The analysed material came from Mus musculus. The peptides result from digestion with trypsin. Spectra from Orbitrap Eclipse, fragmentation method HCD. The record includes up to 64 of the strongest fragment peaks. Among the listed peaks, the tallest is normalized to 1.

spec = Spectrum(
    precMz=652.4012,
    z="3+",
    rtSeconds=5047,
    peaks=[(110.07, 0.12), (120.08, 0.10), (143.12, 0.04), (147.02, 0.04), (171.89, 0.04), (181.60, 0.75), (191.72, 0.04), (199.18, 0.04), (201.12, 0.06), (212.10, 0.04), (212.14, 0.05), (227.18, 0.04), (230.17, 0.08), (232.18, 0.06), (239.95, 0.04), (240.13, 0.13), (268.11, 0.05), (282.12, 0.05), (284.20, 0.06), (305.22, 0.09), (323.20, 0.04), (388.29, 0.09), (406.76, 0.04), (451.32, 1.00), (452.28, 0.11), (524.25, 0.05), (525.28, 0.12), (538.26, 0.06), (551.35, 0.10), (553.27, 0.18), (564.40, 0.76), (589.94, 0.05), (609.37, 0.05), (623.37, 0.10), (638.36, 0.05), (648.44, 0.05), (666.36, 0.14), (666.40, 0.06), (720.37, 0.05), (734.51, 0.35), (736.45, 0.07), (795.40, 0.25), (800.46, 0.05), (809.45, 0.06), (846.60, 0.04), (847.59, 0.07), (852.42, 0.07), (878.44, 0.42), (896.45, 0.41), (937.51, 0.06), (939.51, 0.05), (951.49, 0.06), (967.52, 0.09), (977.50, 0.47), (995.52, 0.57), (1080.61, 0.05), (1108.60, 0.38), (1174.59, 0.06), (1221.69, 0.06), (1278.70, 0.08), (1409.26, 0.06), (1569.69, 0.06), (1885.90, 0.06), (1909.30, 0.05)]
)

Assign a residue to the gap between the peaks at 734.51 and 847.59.
The distance between the peaks is 113.08, which fits the residue mass of leucine or isoleucine (L/I), 113.08.

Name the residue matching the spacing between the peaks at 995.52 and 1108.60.
The spacing of 113.08 matches leucine or isoleucine (L/I), whose residue mass is 113.08.

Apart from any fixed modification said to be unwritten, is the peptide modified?
Yes. On the peptide: a TMTpro tag on K16.

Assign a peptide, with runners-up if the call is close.
1) SALSGHLETVILGLLK(tmtpro) - 0.99

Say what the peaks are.
110.07 immonium H; 199.18 int. IL-CO; 201.12 int. LS; 227.18 int. IL; 282.12 int. SGH; 284.20 int. ILG; 305.22 cleaved tag; 451.32 y1+; 525.28 a6+; 553.27 b6+; 564.40 y2+; 638.36 a7+; 666.36 b7+; 734.51 y4+; 795.40 b8+; 847.59 y5+; 878.44 b9-H2O+; 896.45 b9+; 967.52 a10+; 977.50 b10-H2O+; 995.52 b10+; 1080.61 a11+; 1108.60 b11+; 1221.69 b12+; 1278.70 b13+